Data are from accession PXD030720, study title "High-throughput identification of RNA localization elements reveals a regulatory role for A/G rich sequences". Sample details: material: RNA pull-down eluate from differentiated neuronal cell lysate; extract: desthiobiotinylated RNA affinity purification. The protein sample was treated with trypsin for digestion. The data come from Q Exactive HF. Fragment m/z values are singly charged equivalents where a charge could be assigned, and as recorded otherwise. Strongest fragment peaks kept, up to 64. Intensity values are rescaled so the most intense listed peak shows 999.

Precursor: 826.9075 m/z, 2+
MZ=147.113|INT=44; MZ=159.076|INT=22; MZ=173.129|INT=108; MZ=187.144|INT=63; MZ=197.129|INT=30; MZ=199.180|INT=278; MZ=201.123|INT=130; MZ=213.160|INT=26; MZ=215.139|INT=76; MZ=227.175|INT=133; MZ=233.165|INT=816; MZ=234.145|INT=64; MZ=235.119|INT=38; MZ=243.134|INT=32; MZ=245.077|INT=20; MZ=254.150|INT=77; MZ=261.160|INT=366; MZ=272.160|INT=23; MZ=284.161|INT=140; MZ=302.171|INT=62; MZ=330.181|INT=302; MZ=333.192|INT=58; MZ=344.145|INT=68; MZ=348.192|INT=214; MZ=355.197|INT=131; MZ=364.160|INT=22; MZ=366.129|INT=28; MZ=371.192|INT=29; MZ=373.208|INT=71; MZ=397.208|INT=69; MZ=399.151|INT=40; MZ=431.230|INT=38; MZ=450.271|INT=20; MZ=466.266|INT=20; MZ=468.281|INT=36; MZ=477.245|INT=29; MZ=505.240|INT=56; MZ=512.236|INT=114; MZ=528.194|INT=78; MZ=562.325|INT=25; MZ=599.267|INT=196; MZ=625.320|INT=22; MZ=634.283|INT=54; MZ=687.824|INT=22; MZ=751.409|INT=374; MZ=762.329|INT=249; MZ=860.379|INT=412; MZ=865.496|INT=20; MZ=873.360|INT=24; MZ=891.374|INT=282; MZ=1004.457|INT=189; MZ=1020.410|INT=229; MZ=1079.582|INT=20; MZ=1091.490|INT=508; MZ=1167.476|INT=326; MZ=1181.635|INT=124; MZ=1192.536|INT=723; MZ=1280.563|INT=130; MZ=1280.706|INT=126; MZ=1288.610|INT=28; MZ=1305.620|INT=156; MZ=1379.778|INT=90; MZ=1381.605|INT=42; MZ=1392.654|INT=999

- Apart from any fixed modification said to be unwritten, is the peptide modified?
  None to report.

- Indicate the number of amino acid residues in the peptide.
  It contains 14 residues.

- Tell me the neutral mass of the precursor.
  1651.800 Da = 2 × (m/z − 1.00728).

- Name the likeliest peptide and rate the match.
  FISLTSLEYSDYSK, 0.99

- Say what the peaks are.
  147.11  y(1)
173.13  int(IS-CO)
187.14  int(LT-CO)
197.13  int(LT-H2O)
201.12  int(IS)
215.14  int(LT)
233.17  a(2)
234.15  y(2)
243.13  int(LE)
261.16  b(2)
284.16  int(SLT-H2O)
302.17  int(SLT)
330.18  b(3)-H2O
348.19  b(3)
366.13  int(YSD)
397.21  y(3)
512.24  y(4)
562.33  b(5)
599.27  y(5)
687.82  y(12)-H2O++
762.33  y(6)
873.36  y(7)-H2O
891.37  y(7)
1004.46  y(8)
1091.49  y(9)
1192.54  y(10)
1305.62  y(11)
1392.65  y(12)

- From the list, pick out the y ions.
  y1, y2, y3, y4, y5, y6, y7, y8, y9, y10, y11 and y12.

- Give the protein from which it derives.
  Translation initiation factor eIF2B subunit alpha (Eif2b1, Q99LC8), residues 75 to 88.

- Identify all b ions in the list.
  b2, b3 and b5.